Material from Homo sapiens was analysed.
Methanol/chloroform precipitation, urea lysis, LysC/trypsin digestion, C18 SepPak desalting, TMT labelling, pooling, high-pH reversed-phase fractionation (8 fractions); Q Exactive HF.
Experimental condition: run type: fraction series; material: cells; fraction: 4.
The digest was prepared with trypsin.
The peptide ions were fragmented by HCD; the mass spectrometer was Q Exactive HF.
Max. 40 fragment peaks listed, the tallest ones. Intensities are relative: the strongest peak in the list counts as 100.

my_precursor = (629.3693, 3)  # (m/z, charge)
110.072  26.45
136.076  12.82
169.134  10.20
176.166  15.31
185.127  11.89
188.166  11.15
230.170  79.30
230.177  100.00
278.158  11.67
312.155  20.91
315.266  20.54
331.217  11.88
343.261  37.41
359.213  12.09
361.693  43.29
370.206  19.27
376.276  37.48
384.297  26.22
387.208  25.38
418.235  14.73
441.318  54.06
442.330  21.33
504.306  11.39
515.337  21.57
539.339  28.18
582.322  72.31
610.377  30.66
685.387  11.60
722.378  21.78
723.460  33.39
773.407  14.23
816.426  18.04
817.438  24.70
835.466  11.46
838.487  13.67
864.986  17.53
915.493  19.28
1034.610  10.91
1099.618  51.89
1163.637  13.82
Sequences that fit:
- [TMT6plex]-ESHRLPVDIAYK[TMT6plex]	99%
Monoisotopic mass: 1885.0827 Da
Matched intensity: 50%
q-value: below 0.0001
Protein match: Desmoplakin (DSP, P15924)
Organism: Homo sapiens
Observed mass: 1885.086 Da
Interpreted peaks: imm(H) 110.072, imm(Y) 136.076, intact tag 230.170, internal-PVD 312.155, a(1) 331.217, b(1) 359.213, b(4)-NH3^2 361.693, b(4)^2 370.206, y(1) 376.276, b(5)-NH3^2 418.235, internal-HRLP 504.306, y(2) 539.339, b(8)^2 582.322, y(3) 610.377, b(4)-NH3 722.378, y(4) 723.460, b(5)-NH3 835.466, y(5) 838.487, y(7) 1034.610, b(8) 1163.637